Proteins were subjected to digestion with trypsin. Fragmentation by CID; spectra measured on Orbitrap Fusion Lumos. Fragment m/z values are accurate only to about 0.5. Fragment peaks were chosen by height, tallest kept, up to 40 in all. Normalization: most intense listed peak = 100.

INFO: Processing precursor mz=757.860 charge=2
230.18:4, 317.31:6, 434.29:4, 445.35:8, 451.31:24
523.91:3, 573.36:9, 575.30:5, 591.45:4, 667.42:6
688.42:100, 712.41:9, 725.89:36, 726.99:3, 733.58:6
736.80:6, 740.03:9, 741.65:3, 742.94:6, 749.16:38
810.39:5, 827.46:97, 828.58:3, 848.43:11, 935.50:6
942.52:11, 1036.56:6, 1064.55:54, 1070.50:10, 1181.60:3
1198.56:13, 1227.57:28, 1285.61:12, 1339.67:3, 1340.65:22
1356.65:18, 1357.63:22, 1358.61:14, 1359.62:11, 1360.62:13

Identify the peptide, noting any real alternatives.
[TMT6plex]-SQQDC[Carbamidomethyl]SEYLR [near certain, 99%]

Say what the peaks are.
688.42 b4, 827.46 y6, 1064.55 b7, 749.16 precursor-H2O(2+), 1227.57 b8, 451.31 y3, 1340.65 b9, 1198.56 y9, 942.52 y7, 848.43 b5, 1070.50 y8, 573.36 b3, 445.35 b2, 935.50 b6, 317.31 b1, 1036.56 a7, 667.42 y5, 810.39 y6-NH3, 434.29 y3-NH3, 828.58 y6 13C, 1181.60 y9-NH3